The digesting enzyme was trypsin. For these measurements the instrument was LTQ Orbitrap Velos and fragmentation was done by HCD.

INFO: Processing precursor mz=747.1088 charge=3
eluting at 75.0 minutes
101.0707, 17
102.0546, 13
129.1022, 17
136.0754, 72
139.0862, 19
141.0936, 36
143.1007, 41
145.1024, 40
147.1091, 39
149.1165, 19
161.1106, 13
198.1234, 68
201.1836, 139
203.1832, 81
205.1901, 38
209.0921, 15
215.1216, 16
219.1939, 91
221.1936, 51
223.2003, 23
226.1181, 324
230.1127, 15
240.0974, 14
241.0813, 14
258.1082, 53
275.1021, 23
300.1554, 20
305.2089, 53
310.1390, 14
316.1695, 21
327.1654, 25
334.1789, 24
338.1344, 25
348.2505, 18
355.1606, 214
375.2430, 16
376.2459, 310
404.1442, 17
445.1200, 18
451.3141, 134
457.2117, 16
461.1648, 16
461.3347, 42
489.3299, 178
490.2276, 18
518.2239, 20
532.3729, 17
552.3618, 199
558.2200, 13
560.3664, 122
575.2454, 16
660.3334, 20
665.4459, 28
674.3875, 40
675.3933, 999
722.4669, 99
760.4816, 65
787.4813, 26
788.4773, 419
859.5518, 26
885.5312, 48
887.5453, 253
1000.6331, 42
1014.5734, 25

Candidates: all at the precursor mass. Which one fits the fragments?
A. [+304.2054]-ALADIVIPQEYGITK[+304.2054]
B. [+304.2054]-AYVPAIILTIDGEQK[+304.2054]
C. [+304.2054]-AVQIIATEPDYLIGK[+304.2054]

The answer is A.

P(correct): 99%
Interpreted peaks:
451.3141: y_1
552.3618: y_2
665.4459: y_3
722.4669: y_4
885.5312: y_5
1014.5734: y_6
376.2459: b_1
489.3299: b_2
560.3664: b_3
675.3933: b_4
788.4773: b_5
887.5453: b_6
1000.6331: b_7
348.2505: a_1
461.3347: a_2
532.3729: a_3
760.4816: a_5
859.5518: a_6
198.1234: PQ-CO internal
226.1181: PQ internal
230.1127: QE-CO internal
240.0974: QE-H2O internal
258.1082: QE internal
300.1554: LAD internal
334.1789: YGI internal
355.1606: PQE internal
518.2239: PQEY internal
575.2454: PQEYG internal
101.0707: imm Q
102.0546: imm E
136.0754: imm Y
305.2089: intact tag